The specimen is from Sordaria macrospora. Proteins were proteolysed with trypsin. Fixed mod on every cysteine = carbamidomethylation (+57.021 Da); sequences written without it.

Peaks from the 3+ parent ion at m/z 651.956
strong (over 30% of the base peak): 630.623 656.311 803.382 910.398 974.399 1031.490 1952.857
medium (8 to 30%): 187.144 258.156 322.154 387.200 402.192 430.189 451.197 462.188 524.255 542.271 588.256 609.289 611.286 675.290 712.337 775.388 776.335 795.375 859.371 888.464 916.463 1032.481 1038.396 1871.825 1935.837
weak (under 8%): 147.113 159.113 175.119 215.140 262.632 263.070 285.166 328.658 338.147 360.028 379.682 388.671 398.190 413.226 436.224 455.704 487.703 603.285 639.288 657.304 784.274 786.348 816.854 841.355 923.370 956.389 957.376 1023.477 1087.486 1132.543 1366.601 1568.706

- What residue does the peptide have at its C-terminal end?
  Arginine (R).

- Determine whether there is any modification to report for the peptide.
  Yes, report oxidation on M9 and oxidation on M14.

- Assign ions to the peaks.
  175.119 y(1) +R, 322.154 y(2) +M(+15.99), 451.197 y(3) +E, 588.256 y(4) +H, 675.290 y(5) +S, 338.147 y(5) 2+, 776.335 y(6) +T, 388.671 y(6) 2+, 923.370 y(7) +M(+15.99), 462.188 y(7) 2+, 1038.396 y(8) +D, 285.166 b(2) +RQ, 413.226 b(3) +Q, 542.271 b(4) +E, 656.311 b(5) +N, 328.658 b(5) 2+, 803.382 b(6) +F, 402.192 b(6) 2+, 916.463 b(7) +I, 1031.490 b(8) +D, 1366.601 b(11) +M(+15.99)TS, 816.854 b(13) 2+ +HE, 258.156 y(2)-CH4SO, 387.200 y(3)-CH4SO, 611.286 y(5)-CH4SO, 712.337 y(6)-CH4SO, 859.371 y(7)-CH4SO, 430.189 y(7)-CH4SO 2+, 974.399 y(8)-CH4SO, 1087.486 y(9)-CH4SO, 524.255 b(4)-H2O, 262.632 b(4)-H2O 2+, 639.288 b(5)-NH3, 786.348 b(6)-NH3, 1568.706 b(13)-CH4SO, 775.388 a(6), 888.464 a(7), 630.623 parent-CH4SO 3+, 263.070 int(DM(+15.99))

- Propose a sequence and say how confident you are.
  RQQENFIDM(+15.99)TSHEM(+15.99)R
Match confidence: 0.99

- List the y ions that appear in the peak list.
  y1, y2, y3, y4, y5, y6, y7 and y8.

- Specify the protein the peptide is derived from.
  Histidine kinase group protein (SMACR_02891, A0A8S8ZH53), residues 911 to 925.

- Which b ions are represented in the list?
  b2, b3, b4, b5, b6, b7, b8, b11 and b13.